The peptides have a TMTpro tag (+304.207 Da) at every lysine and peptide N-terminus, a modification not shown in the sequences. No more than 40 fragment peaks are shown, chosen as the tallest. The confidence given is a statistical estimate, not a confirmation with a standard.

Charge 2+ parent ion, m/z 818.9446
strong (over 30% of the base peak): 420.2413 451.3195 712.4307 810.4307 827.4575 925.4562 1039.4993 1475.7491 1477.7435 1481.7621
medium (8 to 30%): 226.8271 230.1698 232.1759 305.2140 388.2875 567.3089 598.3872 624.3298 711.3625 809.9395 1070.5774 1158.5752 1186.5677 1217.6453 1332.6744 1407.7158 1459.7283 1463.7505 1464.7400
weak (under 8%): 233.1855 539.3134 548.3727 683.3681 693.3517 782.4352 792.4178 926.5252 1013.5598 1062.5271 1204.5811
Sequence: DFGSVDNFK
Conf.: confident, 99%
Mods: only the fixed ones; Formula: C62[13C]14H115N13[15N]4O22; Share of listed intensity explained: 61%; Order not fixed by the main ion series: none
Interpreted peaks: 305.2140: whole tag, 420.2413: b1, 451.3195: y1, 539.3134: a2, 567.3089: b2, 598.3872: y2, 624.3298: b3, 683.3681: a4, 693.3517: b4-18, 711.3625: b4, 712.4307: y3, 782.4352: a5, 792.4178: b5-18, 809.9395: parent-18^2+, 810.4307: b5, 827.4575: y4, 925.4562: b6, 926.5252: y5, 1013.5598: y6, 1039.4993: b7, 1070.5774: y7, 1158.5752: a8, 1186.5677: b8, 1217.6453: y8

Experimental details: Digestion of the proteins employed trypsin. Mass spectrometer used: Orbitrap Fusion Lumos.